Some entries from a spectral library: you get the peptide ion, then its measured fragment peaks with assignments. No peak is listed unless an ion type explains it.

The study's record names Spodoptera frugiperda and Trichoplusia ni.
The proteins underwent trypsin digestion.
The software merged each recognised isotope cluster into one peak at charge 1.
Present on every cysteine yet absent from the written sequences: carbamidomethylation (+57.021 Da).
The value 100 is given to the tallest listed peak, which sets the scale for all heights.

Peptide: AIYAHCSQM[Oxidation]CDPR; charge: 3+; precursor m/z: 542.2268
110.072	19	immonium H
112.087	1	immonium R-NH3
133.043	1	immonium C(cam)
136.076	12	immonium Y
157.134	44	a2
158.092	2	y1-NH3
175.119	16	y1
181.109	1	AH-CO internal
185.128	7	b2
209.104	4	AH internal
254.161	3	y2-H2O
255.145	5	y2-NH3
272.172	100	y2
298.097	4	HC internal
369.134	1	AHC internal
372.166	7	YAH internal
532.197	2	YAHC internal
547.227	1	y4
630.264	1	y5-CH4SO
845.357	2	y7-CH4SO
1005.386	3	y8-CH4SO
1069.383	2	y8
1142.444	1	y9-CH4SO
1206.445	1	y9
Certainty: 99%

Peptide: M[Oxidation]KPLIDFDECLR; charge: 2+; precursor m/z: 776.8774
120.081	13	immonium F
175.119	27	y1
212.139	54	b2-CH4SO
276.137	23	b2
577.276	20	y4
839.372	28	y6
954.396	24	y7
1180.567	10	y9
1277.619	100	y10
Certainty: 99%

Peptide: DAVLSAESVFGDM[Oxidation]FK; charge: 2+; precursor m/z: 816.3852
120.081	28	immonium F
129.102	24	y1-H2O
130.086	10	y1-NH3
143.118	7	AV-CO internal
147.113	23	y1
159.077	24	a2
171.113	9	AV internal
173.128	11	LS-CO internal
183.113	10	LS-H2O internal
185.165	12	VL-CO internal
187.071	87	b2
201.123	18	LS internal
213.160	6	VL internal
258.146	17	a3
286.140	100	b3
294.181	14	y2
320.126	5	FGD internal
377.218	12	y3-CH4SO
399.226	9	b4
441.218	20	y3
492.248	6	y4-CH4SO
549.266	21	y5-CH4SO
556.245	6	y4
613.265	24	y5
696.336	38	y6-CH4SO
760.332	40	y6
795.402	10	y7-CH4SO
859.399	8	y7
882.434	23	y8-CH4SO
946.432	16	y8
1011.480	18	y9-CH4SO
1075.480	13	y9
1082.515	15	y10-CH4SO
1169.546	35	y11-CH4SO
1233.549	20	y11
1282.631	10	y12-CH4SO
Certainty: 99%